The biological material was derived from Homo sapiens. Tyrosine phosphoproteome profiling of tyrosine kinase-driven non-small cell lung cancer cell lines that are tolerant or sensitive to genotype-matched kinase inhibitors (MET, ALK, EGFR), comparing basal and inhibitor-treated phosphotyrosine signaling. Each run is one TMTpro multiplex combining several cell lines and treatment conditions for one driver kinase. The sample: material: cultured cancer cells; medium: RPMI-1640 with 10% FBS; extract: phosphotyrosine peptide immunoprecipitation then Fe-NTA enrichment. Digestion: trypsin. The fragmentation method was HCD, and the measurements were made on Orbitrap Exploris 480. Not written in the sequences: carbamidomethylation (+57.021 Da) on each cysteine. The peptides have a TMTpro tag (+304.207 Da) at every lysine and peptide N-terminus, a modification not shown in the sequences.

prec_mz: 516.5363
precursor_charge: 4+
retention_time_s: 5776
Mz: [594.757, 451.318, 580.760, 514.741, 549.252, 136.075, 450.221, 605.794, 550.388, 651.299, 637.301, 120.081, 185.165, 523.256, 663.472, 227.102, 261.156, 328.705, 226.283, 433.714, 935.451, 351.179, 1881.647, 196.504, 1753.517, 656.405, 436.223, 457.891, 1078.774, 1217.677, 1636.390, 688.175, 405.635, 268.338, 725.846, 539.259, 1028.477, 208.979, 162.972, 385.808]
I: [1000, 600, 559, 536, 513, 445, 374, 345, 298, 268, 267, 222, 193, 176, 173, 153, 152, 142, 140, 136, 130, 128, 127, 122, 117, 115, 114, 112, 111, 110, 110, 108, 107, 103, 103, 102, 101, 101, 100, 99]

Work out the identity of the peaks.
451.318 [y1 +K]; 550.388 [y2 +V]; 663.472 [y3 +L]; 656.405 [b3 +TLH]; 328.705 [b3++]; 450.221 [b4++ +Y[Phospho]]; 1028.477 [b5 +E]; 514.741 [b5++]; 594.757 [b6++ +C]; 651.299 [b7++ +I]; 136.075 [immonium Y]

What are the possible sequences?
1. TLHY[Phospho]ECIVLVK, secure

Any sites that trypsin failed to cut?
None present.